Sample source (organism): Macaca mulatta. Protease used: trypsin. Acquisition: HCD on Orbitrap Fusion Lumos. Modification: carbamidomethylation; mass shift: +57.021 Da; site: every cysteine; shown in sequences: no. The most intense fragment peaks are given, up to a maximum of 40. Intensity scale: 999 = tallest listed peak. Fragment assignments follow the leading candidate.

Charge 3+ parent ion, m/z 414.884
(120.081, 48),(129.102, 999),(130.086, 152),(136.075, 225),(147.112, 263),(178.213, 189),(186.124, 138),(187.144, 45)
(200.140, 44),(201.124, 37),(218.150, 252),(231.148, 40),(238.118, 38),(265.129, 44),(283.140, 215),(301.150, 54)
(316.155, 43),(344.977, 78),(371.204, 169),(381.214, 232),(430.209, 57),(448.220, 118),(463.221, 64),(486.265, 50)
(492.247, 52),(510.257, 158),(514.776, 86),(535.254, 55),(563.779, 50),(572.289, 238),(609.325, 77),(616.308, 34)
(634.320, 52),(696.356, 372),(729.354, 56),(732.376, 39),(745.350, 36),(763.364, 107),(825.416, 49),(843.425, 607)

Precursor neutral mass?
1241.630 Da, from (m/z − 1.00728) × 3.

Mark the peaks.
- imm F, 120.081
- y1-18, 129.102
- y1-17, 130.086
- imm Y, 136.075
- y1, 147.112
- internal-GK, 186.124
- y2-18, 200.140
- y2-17, 201.124
- y2, 218.150
- internal-N[Deamidated]GK, 301.150
- y3, 381.214
- internal-N[Deamidated]GKF, 448.220
- internal-FSVE, 463.221
- y8^2, 486.265
- y4-18, 492.247
- y4, 510.257
- y9^2, 514.776
- y10-17^2, 563.779
- y10^2, 572.289
- y5, 609.325
- b6-18, 616.308
- b6, 634.320
- y6, 696.356
- y7-18, 825.416
- y7, 843.425

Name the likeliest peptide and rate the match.
- VN[Deamidated]GKFSVEYAK [very strong]

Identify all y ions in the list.
y1, y2, y3, y4, y5, y6, y7, y8, y9 and y10.

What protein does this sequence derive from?
Alpha-2-HS-glycoprotein (EGK_11811, G7MJ30), residues 121 to 131 (shared; other genes: 1).